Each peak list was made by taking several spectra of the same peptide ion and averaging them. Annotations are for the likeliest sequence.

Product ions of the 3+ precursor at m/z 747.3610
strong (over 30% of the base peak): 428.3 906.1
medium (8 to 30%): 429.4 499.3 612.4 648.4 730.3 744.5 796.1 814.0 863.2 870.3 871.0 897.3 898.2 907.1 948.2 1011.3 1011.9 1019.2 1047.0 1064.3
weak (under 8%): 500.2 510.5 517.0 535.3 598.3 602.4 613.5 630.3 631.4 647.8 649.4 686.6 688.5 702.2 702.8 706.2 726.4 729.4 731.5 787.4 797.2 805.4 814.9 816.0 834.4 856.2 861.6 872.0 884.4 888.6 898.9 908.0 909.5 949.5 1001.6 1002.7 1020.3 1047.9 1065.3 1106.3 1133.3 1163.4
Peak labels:
428.3,y4
499.3,y5 +A
612.4,y6 +L
535.3,b5
648.4,b6 +I
834.4,b8 +VS
948.2,b9 +N
1011.9,b20^2+
630.3,b6-H2O
729.4,b7-H2O
730.3,b7-NH3
429.4,y4 iso1
500.2,y5 iso1
613.5,y6 iso1
649.4,b6 iso1
Putative peptide: YAGQDIVSNASCTTNCLAPLAK (90%)
PTMs: none
Molecular formula: C94H154N26O33S2
Bond coverage: 8 of 21
Protein: Glyceraldehyde-3-phosphate dehydrogenase A (gapA, P0A9B2)
Location: 139-160
Species: Escherichia coli

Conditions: The sample originates from Escherichia coli. The peptide ions were fragmented by CID. Low-resolution MS/MS; allow 0.5 m/z on fragment masses.